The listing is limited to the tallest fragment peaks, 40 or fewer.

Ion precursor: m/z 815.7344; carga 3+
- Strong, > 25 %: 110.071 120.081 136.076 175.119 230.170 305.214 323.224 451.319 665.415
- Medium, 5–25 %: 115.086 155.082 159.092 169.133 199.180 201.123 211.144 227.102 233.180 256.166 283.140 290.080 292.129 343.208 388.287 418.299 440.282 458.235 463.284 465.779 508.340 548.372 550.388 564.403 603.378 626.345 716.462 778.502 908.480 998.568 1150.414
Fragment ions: y1 (451.32), y2 (550.39), y3 (665.42), y4 (778.50), b2 (290.08), b9 (1150.41), immonium Y (136.08), intact tag (305.21)
Best hit: C[+57.0215]EMEQQSQEYQILLDVK[+304.2071]
Match probability: 90%
Competing matches: none found
Modifications: carbamidomethylation on C1 and a TMTpro tag on K17
Precursor error: -3.0 ppm
Explained intensity: 37%
Bond coverage: 6 of 16
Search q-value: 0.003
Protein: Keratin, type I cytoskeletal 16 (KRT16, P08779)
Neutral mass: 2444.181 Da

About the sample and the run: The sample derives from Homo sapiens. The protease used was trypsin. The peptide ions were fragmented by HCD; the mass spectrometer was Orbitrap Exploris 480.